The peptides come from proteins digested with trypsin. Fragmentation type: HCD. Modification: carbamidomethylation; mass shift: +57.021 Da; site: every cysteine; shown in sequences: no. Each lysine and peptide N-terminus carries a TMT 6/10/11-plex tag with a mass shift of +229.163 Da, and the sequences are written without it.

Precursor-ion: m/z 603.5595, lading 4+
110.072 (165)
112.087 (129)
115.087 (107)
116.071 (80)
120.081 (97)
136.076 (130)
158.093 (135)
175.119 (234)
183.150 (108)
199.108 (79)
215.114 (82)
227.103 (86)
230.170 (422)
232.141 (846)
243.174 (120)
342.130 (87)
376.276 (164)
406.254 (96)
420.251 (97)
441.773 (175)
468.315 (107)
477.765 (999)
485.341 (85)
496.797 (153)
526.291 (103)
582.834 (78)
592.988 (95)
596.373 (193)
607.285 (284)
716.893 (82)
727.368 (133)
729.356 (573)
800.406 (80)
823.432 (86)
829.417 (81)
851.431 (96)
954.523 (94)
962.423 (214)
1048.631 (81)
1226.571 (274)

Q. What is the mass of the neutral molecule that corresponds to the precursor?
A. 2410.209 Da = 4 × (m/z − 1.00728).

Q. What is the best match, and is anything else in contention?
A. VRQPEDPLERPEEPYDGR
Certainty: very strong, 99%

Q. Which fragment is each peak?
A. 175.12 = y1, 232.14 = y2, 607.29 = y5, 962.42 = y8, 729.36 = y12^2+, 485.34 = b2, 243.17 = b2^2+, 420.25 = b5^2+, 954.52 = b6, 477.77 = b6^2+, 526.29 = b7^2+, 582.83 = b8^2+, 727.37 = b16^3+, 158.09 = y1-NH3, 215.11 = y2-NH3, 468.32 = b2-NH3, 596.37 = b3-NH3, 716.89 = b10-NH3^2+, 199.11 = int. PE-CO, 227.10 = int. PE, 342.13 = int. PED, 112.09 = immonium R-NH3, 136.08 = immonium Y, 230.17 = whole tag

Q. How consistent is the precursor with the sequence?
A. Compared with the calculated m/z (603.5593), the error amounts to +0.4 ppm.

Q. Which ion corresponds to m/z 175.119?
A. The m/z 175.119 peak is y1, meaning the last residue (R), charge 1+.